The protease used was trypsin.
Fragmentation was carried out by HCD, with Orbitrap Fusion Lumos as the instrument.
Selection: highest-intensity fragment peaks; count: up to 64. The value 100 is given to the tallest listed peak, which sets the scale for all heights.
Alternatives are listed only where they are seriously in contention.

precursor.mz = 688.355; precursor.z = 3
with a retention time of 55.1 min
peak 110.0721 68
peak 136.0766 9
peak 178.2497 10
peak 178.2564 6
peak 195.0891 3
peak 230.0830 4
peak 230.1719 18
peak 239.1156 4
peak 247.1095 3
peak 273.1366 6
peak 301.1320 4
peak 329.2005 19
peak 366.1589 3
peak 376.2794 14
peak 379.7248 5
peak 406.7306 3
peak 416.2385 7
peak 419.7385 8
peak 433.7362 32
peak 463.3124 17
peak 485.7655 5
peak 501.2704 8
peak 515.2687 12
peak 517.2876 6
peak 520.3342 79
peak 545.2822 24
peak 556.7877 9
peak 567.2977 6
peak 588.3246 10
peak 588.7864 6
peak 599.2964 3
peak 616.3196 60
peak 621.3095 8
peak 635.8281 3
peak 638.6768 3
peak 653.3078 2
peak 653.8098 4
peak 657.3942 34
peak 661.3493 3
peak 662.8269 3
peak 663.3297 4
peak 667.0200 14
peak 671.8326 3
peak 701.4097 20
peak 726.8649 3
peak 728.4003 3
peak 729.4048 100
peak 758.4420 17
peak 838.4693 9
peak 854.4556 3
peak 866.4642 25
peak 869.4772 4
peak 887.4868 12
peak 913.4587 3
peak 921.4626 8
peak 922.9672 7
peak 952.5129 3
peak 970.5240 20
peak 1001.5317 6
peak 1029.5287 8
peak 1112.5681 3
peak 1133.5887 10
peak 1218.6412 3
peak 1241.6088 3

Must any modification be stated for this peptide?
Yes, the peptide has a TMT 6/10/11-plex tag on the N-terminus, oxidation on M8 and a TMT 6/10/11-plex tag on K14.

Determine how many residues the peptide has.
14 residues in total.

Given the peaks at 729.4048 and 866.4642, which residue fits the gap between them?
With a residue mass of 137.0589, histidine (H) matches the gap of 137.0594.

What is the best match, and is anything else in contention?
(+229.16)-GEEALHYM(+15.99)ETHGSK(+229.16) (confidence 0.99)

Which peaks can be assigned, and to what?
110.07	immonium H
136.08	immonium Y
195.09	internal HG
230.17	cleaved tag
239.12	internal TH
273.14	internal HY-CO
301.13	internal HY
329.20	y4²⁺
376.28	y1
379.72	y5²⁺
416.24	b2
433.74	b6²⁺
463.31	y2
515.27	b7²⁺
517.29	a3
520.33	y3
545.28	b3
567.30	y8-CH4SO²⁺
588.32	a4
588.79	b8²⁺
599.30	y8²⁺
616.32	b4
653.31	b9²⁺
653.81	b9²⁺+i
657.39	y4
667.02	prec-CH4SO³⁺
701.41	a5
729.40	b5
758.44	y5
838.47	a6
866.46	b6
869.48	y6-H2O
887.49	y6
970.52	y7-CH4SO
1001.53	a7
1029.53	b7
1112.57	b8-CH4SO
1133.59	y8-CH4SO
1241.61	b9-CH4SO

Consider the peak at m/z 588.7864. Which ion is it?
It is b8²⁺ at m/z 588.7864: the first 8 residues (GEEALHYM), charge 2+.

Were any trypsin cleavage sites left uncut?
No site was missed.

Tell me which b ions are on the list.
b2, b3, b4, b5, b6, b7, b8 and b9.

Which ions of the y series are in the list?
y1, y2, y3, y4, y5, y6 and y8.